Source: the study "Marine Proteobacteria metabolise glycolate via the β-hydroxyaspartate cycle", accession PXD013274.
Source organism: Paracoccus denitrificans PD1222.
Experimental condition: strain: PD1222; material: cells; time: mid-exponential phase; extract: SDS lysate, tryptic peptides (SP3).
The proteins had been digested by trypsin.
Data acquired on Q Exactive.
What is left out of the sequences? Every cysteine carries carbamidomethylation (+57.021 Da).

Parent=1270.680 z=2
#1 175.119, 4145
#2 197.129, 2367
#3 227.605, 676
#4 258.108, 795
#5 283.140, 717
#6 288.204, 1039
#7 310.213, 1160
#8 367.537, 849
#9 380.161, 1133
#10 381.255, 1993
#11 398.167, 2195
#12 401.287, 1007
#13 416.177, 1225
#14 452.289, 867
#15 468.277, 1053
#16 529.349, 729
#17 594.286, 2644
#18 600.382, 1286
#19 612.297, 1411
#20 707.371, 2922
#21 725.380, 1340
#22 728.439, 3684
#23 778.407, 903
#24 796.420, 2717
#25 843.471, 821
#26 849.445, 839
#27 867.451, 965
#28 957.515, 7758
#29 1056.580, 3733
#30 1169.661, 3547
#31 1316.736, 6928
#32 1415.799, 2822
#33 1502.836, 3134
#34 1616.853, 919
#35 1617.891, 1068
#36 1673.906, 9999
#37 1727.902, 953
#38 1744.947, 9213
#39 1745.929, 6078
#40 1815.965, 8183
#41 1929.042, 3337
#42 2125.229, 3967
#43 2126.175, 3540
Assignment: EGAASPVLAAGNSVFLVNDQAQLIR
How sure: 0.99
Not ruled out: n/a
Modifications: none; Monoisotopic mass: 2539.3395 Da; Bond coverage: 20 of 24; Neutral mass: 2539.345 Da; Stretches of unproven order: E1-A3, A4-S5, P6-V7
Ions assigned: y(1) (175.119), int PV (197.129), b(3) (258.108), y(2) (288.204), int PVL (310.213), b(5)-H2O (398.167), y(3) (401.287), b(5) (416.177), int PVLAA (452.289), y(4) (529.349), b(7)-H2O (594.286), y(5) (600.382), b(7) (612.297), b(8)-H2O (707.371), b(8) (725.380), y(6) (728.439), b(9)-H2O (778.407), b(9) (796.420), y(7) (843.471), b(10)-H2O (849.445), b(10) (867.451), y(8) (957.515), y(9) (1056.580), y(10) (1169.661), y(11) (1316.736), y(12) (1415.799), y(13) (1502.836), y(14) (1616.853), y(15) (1673.906), y(16)-NH3 (1727.902), y(16) (1744.947), y(17) (1815.965), y(18) (1929.042)